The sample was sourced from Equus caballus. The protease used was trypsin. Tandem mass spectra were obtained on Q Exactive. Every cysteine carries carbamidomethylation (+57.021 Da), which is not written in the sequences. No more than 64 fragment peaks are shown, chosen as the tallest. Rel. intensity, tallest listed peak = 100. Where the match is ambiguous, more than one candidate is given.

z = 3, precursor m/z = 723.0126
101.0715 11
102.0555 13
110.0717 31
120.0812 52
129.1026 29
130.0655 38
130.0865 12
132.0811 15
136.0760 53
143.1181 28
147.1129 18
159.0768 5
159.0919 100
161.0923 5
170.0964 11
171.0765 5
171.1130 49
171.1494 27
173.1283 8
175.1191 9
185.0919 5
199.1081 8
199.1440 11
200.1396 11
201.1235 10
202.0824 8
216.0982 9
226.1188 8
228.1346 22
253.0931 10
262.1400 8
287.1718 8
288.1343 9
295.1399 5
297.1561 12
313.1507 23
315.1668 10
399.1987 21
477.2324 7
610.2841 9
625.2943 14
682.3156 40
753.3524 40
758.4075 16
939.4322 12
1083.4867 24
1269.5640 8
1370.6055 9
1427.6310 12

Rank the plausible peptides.
LGGSPTNLGTWGSWAGPEHDK
Confidence in the match: 0.99

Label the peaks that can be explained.
- imm(E), 102.0555
- imm(H), 110.0717
- y1-H2O, 129.1026
- y1-NH3, 130.0865
- a2, 143.1181
- y1, 147.1129
- internal GT, 159.0768
- imm(W), 159.0919
- b2, 171.1130
- internal SP, 185.0919
- internal PT, 199.1081
- a3, 200.1396
- internal GGS, 202.0824
- internal TN, 216.0982
- internal AGP, 226.1188
- b3, 228.1346
- internal HD, 253.0931
- y2, 262.1400
- a4, 287.1718
- internal TW, 288.1343
- b4-H2O, 297.1561
- y5++, 313.1507
- b4, 315.1668
- y3, 399.1987
- b7-NH3, 610.2841
- y5, 625.2943
- y6, 682.3156
- y7, 753.3524
- y8, 939.4322
- y10, 1083.4867
- y11, 1269.5640
- y12, 1370.6055
- y13, 1427.6310

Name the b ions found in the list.
b2, b3 and b4.

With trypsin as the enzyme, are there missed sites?
Missed sites: 0.